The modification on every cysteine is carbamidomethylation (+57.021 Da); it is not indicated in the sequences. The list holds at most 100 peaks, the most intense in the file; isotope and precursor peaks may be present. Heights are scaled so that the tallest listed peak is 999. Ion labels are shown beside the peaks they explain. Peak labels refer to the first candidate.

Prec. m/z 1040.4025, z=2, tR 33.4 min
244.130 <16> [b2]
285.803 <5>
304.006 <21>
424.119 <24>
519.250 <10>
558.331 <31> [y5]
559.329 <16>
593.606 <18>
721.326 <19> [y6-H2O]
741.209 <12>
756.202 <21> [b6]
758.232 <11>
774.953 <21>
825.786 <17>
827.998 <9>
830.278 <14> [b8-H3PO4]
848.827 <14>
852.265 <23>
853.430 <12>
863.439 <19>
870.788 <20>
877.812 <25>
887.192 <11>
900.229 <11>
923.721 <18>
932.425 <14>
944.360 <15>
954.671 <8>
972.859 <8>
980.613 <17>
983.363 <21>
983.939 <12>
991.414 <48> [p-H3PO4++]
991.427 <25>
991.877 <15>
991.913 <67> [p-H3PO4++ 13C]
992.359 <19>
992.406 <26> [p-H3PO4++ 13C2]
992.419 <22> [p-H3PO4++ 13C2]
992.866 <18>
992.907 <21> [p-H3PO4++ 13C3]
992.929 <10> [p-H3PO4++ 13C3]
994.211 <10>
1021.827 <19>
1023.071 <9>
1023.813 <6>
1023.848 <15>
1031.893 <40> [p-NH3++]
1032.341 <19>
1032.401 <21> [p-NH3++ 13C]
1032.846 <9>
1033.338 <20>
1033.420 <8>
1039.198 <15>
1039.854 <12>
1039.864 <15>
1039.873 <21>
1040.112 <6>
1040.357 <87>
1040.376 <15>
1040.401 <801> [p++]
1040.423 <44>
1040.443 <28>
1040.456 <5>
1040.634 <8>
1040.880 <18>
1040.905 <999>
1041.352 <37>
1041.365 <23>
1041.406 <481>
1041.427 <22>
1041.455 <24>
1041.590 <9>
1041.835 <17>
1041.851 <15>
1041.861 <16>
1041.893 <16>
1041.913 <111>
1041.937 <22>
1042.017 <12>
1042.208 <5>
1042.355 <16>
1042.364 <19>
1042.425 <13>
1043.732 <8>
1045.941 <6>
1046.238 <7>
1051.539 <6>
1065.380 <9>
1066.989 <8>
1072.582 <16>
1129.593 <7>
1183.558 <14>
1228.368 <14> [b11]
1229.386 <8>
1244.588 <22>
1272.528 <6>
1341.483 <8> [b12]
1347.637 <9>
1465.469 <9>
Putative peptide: KDDS(ph)DDDGGGWIT(ph)PSNIK (prob. 90%)
Modified residues: phosphorylation on S4 and phosphorylation on T13
Precursor error: +1.6 ppm
Share of listed intensity explained: 29%
Bonds covered: 5 of 17
Protein match: RNA-binding protein NOB1 (NOB1, Q9ULX3)
Organism: Homo sapiens
Precursor neutral mass: 2078.790 Da

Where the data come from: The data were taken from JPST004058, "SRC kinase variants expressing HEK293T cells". The sample was taken from Homo sapiens. Sample conditions: strain: HEK293T; material: cell lysate; extract: TiO2 phosphopeptide enrichment. The enzyme used for digestion was trypsin.